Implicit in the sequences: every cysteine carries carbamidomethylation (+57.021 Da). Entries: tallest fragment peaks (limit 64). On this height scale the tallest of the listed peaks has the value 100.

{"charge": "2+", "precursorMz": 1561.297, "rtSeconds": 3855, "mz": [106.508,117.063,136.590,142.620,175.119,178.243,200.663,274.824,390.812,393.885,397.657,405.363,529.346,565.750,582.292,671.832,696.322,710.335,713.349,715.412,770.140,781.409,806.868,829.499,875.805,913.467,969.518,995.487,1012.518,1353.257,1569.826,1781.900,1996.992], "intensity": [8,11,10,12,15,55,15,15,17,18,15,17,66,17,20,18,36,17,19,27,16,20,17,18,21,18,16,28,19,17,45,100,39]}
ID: LGVDVDNLWISQPDNGEQALEIADQLIR (confidence 0.90)
Formula: C136H217N37O47; Bond coverage: 8 of 27; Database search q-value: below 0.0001; From protein: Protein RecA (recA, A0A1P8JJU7); Residues: 114-141; Species: Prevotella intermedia; Precursor neutral mass: 3120.579 Da; Order taken from the database: L1-N7, L8-W9, S11-Q12, P13-D14, N15-I22, A23-D24, Q25-I27
Fragment ions:
  175.119 y1
  529.346 y4
  696.322 b7-NH3
  713.349 b7
  715.412 y6
  995.487 b9-NH3
  1012.518 b9
  1569.826 y14
  1781.900 y16
  1996.992 y18

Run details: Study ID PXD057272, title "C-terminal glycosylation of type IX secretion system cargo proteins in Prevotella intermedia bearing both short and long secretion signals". The sample was prepared from Prevotella intermedia ATCC 25611 = DSM 20706. Sample conditions: strain: ATCC 25611; medium: brain-heart infusion and tryptic soy broth with hemin, vitamin K and cysteine; time: 24 h growth. Digestion of the proteins employed trypsin. The spectra were recorded on Orbitrap Fusion Lumos.